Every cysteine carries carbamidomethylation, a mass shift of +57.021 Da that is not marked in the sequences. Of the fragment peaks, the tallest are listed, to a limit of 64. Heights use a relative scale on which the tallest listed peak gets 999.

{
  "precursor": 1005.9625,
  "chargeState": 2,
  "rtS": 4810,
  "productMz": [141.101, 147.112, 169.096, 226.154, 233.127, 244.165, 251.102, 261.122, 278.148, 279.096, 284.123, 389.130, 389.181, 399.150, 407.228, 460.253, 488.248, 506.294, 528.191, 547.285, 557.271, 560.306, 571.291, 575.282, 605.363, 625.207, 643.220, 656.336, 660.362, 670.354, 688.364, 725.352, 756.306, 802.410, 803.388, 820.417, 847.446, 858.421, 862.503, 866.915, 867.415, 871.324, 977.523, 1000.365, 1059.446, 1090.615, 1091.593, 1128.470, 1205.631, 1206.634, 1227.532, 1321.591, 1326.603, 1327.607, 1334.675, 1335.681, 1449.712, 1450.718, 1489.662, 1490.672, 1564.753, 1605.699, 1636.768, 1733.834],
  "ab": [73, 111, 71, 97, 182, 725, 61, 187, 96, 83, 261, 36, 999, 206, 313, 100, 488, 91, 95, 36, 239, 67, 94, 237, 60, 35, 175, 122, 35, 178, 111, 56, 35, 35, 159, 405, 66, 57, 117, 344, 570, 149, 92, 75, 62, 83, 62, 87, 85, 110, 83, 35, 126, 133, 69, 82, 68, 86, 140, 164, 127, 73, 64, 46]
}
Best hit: YDPADDEDLDEKVVYPK [99%]
Modified residues: none
Chemical formula: C89H131N19O34
Calculated monoisotopic mass: 2009.9106 Da
Matched intensity: 43%
Bonds covered: 13 of 16
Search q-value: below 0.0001
Neutral mass: 2009.910 Da
Residues whose order the peaks leave open: Y1-D2, P3-A4, E11-K12
Annotation: y1 (147.112); y2-H2O (226.154); y2 (244.165); a2 (251.102); b2 (279.096); internal DPA (284.123); internal DPAD (399.150); y3 (407.228); y4 (506.294); internal PADDE (528.191); y5 (605.363); internal PADDED (643.220); y12++ (725.352); y7 (862.503); y15++ (866.915); y15++ M+1 (867.415); y8 (977.523); y9 (1090.615); y10 (1205.631); y10 M+1 (1206.634); y11 (1334.675); y11 M+1 (1335.681); y12 (1449.712); y12 M+1 (1450.718); y13 (1564.753)

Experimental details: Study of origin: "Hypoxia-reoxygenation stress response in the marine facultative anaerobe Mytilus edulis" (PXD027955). Sample species: Mytilus edulis. The sample: material: digestive gland mitochondria; extract: phosphoprotein enrichment; treatment: normoxic control. Digestion: trypsin. Instrument used: Q Exactive.